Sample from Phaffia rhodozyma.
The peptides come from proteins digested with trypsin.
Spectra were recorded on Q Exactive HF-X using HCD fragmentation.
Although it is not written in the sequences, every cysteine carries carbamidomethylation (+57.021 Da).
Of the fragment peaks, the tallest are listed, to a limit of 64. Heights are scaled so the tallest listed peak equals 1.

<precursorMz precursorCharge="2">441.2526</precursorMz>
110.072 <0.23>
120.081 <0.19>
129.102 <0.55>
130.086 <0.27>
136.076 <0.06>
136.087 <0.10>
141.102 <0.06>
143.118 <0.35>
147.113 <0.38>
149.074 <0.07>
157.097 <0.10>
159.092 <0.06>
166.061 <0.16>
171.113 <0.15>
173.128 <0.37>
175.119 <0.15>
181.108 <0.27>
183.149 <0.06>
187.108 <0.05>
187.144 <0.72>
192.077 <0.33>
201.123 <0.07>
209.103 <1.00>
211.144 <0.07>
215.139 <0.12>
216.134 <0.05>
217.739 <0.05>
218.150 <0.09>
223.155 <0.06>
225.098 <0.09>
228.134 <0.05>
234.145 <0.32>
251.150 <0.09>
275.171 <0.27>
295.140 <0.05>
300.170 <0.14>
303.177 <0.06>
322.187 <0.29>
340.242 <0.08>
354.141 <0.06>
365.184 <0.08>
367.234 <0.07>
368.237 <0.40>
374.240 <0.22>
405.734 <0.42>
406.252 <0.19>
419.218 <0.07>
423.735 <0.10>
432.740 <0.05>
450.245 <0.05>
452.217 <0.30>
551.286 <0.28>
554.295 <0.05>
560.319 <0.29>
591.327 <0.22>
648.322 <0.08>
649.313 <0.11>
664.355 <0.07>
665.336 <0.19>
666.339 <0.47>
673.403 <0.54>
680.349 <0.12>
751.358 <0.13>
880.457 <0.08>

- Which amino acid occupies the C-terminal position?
  Lysine, K.

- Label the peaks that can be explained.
  147.11 y1
218.15 y2
275.17 y3
374.24 y4
560.32 y5
673.40 y6
405.73 y7²⁺
209.10 b2
322.19 b3
664.36 b6
129.10 y1-H2O
130.09 y1-NH3
201.12 y2-NH3
181.11 a2
432.74 p-NH3²⁺
228.13 internal-VGA
110.07 imm(H)
159.09 imm(W)

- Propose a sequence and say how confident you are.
  AHLWVGAK (99%)

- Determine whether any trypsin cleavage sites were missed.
  None present.

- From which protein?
  Zn2-binding protein Melusin/RAR1, contains CHORD domain (A0A0F7SLB0), residues 222 to 229.

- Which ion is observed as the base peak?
  The peak at m/z 209.103 comes from b2, that is, the first 2 residues (AH), charge 1+.

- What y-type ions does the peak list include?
  y1, y2, y3, y4, y5, y6 and y7.